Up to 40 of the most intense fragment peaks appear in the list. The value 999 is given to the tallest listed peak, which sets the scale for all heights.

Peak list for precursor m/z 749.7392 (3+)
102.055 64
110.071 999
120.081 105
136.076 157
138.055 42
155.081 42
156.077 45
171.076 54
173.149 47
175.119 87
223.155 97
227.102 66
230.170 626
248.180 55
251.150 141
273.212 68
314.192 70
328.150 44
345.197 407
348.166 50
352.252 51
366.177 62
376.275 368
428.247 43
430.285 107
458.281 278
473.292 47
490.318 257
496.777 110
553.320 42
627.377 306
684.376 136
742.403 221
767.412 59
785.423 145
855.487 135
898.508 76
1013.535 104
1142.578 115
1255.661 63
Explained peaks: {"376.28": "y1 +K[TMT6plex]", "490.32": "y2 +N", "627.38": "y3 +H", "314.19": "y3²⁺", "742.40": "y4 +D", "855.49": "y5 +L", "428.25": "y5²⁺", "496.78": "y6²⁺ +H", "553.32": "y7²⁺ +L", "345.20": "b1 +[TMT6plex]-D", "458.28": "b2 +L", "684.38": "b4 +PE", "785.42": "b5 +T", "898.51": "b6 +L", "1013.54": "b7 +N[Deamidated]", "1142.58": "b8 +E", "1255.66": "b9 +L", "473.29": "y2-NH3", "767.41": "b5-H2O", "430.29": "a2", "223.16": "int. LH-CO", "227.10": "int. PE", "251.15": "int. LH", "328.15": "int. PET", "366.18": "int. HLD", "102.06": "E immonium", "110.07": "H immonium", "230.17": "whole tag"}
Rank 1: [TMT6plex]-DLPETLN[Deamidated]ELHLDHNK[TMT6plex]
ID confidence: very high, 99%
Other contenders: none found
Molecular formula: C93[13C]8H161N23[15N]2O32 | Calculated monoisotopic mass: 2246.1949 Da | Precursor mass error: +0.4 ppm | Intensity explained: 87% | Backbone bonds with an ion: 13 of 14 | Taxon: Homo sapiens | Measured neutral mass: 2246.196 Da

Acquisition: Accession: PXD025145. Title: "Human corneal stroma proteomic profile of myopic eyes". Species of origin: Homo sapiens. The sample: run type: fraction series; material: corneal stroma tissue (surgical lenticule); clinical group: myopia; tmt channels: low myopia (3 pools) and high myopia (3 pools); fraction: fraction 5. Enzymatic digestion was performed using trypsin. Acquisition: HCD on Q Exactive.